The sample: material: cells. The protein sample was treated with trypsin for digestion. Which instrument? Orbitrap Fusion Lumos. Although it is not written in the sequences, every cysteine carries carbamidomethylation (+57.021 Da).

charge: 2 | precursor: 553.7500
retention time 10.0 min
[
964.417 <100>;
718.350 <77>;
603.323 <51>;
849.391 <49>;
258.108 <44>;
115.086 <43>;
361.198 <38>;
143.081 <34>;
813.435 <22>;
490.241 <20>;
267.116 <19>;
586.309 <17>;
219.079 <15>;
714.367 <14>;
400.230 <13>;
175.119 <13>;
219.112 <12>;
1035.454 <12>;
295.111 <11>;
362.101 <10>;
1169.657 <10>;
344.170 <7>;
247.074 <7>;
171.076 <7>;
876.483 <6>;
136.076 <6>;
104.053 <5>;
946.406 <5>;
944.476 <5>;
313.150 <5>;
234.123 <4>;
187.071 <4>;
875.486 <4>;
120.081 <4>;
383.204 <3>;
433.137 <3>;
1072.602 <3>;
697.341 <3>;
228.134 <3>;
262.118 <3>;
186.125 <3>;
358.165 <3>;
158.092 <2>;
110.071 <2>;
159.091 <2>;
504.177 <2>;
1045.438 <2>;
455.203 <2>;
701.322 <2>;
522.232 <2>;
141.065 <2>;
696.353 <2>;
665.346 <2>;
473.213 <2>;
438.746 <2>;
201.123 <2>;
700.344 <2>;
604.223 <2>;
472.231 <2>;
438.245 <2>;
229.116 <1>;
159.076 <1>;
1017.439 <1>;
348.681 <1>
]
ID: AADMDLEWR 0.99
Modifications: none
Molecular formula: C47H71N13O16S
Theoretical neutral mass: 1105.4862 Da
Error: -0.7 ppm
Matched intensity: 74%
Backbone bonds with an ion: 8 of 8
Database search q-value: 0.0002
Residues the ladder does not order: none
Marked peaks:
| m/z | ion |
|---|---|
| 964.417 | y7 |
| 718.350 | y5 |
| 603.323 | y4 |
| 849.391 | y6 |
| 258.108 | b3 |
| 115.086 | a2 |
| 361.198 | y2 |
| 143.081 | b2 |
| 490.241 | y3 |
| 219.079 | DM-CO internal |
| 175.119 | y1 |
| 1035.454 | y8 |
| 362.101 | DMD internal |
| 344.170 | y2-NH3 |
| 247.074 | DM internal |
| 104.053 | imm M |
| 946.406 | y7-H2O |
| 187.071 | AD internal |
| 433.137 | ADMD internal |
| 158.092 | y1-NH3 |
| 159.091 | imm W |
| 504.177 | b5 |
| 701.322 | y5-NH3 |
| 473.213 | y3-NH3 |
| 201.123 | DL-CO internal |
| 700.344 | y5-H2O |
| 472.231 | y3-H2O |
| 229.116 | DL internal |
| 159.076 | AD-CO internal |
| 1017.439 | y8-H2O |